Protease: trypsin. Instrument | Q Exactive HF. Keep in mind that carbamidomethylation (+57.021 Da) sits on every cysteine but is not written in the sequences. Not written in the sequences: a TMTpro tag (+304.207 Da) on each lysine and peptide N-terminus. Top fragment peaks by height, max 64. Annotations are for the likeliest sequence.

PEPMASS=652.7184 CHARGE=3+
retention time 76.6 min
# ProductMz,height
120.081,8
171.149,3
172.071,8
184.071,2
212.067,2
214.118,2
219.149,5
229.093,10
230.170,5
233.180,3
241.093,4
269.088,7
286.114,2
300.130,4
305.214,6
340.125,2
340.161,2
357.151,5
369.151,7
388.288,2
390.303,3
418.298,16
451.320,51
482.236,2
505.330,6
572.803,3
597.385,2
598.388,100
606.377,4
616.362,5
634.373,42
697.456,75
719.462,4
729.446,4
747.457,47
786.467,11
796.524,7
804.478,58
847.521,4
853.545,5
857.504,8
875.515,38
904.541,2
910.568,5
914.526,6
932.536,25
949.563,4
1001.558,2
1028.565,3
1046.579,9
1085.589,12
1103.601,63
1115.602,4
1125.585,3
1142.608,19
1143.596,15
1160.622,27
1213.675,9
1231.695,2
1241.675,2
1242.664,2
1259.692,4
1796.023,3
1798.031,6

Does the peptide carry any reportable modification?
Modifications to report: none.

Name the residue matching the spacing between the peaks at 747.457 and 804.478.
A residue mass of 57.021, that of glycine (G), matches the observed gap of 57.021.

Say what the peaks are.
{"imm. F": 120.081, "internal-GN": 172.071, "internal-GGV": 214.118, "internal-GNG": 229.093, "internal-GNGG": 286.114, "internal-GAGN": 300.130, "intact tag": 305.214, "a1": 390.303, "b1": 418.298, "y1": 451.320, "b2": 505.330, "y2": 598.388, "a3": 606.377, "b3-H2O": 616.362, "b3": 634.373, "y3": 697.456, "a4": 719.462, "b4-H2O": 729.446, "b4": 747.457, "b5-H2O": 786.467, "y4": 796.524, "b5": 804.478, "a6": 847.521, "y5": 853.545, "b6-H2O": 857.504, "b6": 875.515, "a7": 904.541, "y6": 910.568, "b7-H2O": 914.526, "b7": 932.536, "b8-H2O": 1028.565, "b8": 1046.579, "b9-H2O": 1085.589, "b9": 1103.601, "b10-H2O": 1142.608, "b10-NH3": 1143.596, "b10": 1160.622, "a11": 1231.695, "b11-H2O": 1241.675, "b11-NH3": 1242.664, "b11": 1259.692}

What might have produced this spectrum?
ISELGAGNGGVVFK (0.99)